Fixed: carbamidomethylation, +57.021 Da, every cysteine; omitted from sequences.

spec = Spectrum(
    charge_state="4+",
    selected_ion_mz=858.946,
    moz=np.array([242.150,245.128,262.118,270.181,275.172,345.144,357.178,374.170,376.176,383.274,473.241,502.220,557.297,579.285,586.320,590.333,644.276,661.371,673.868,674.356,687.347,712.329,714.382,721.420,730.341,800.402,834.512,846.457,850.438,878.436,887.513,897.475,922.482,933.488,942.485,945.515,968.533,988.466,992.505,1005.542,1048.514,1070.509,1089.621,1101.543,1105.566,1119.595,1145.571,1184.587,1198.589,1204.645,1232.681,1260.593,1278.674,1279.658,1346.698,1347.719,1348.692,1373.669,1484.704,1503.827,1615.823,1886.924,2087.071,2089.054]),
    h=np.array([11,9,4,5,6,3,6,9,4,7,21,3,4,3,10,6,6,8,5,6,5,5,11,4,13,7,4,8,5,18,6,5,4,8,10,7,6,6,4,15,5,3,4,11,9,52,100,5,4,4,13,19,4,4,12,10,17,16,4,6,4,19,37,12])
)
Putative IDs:
1. LLRPGASYFNLNPFEVLQIDPDATDEELKK (90%)
PTMs: none
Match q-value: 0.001
From protein: DnaJ homolog subfamily C member 8 (dnajc8, Q1ED27)
Residues whose order the peaks leave open: L1-R3, P4-A6, S7-F9, P13-Q18, A23-K30
Fragment matches:
242.150: internal LQ
245.128: internal PF
262.118: internal FN
357.178: internal QID
374.170: internal PFE
383.274: b3
473.241: internal PFEV
586.320: internal PFEVL
673.868: b12^2
687.347: y12^2
714.382: internal PFEVLQ
933.488: y8
942.485: y24^3
1005.542: b9
1048.514: y9
1119.595: b10
1145.571: y10
1232.681: b11
1260.593: y11
1279.658: y22-NH3^2
1346.698: b12
1373.669: y12
1484.704: y13-NH3
2087.071: y18

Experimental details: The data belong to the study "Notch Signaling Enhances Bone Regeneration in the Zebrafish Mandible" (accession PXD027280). Sample origin: Danio rerio. The study asks how Notch signaling affects bone regeneration after mandibular injury in zebrafish, using pharmacological Notch inhibition and conditional transgenic Notch stimulation. Proteomics of the regenerating mandible tissue was used to examine how Notch shapes the metabolic landscape of the callus. Conditions of this sample: material: regenerating mandible tissue. enzyme=trypsin. Note that the instrument was Q Exactive HF. Fragment peaks have been charge-reduced to 1+ wherever their charge could be determined.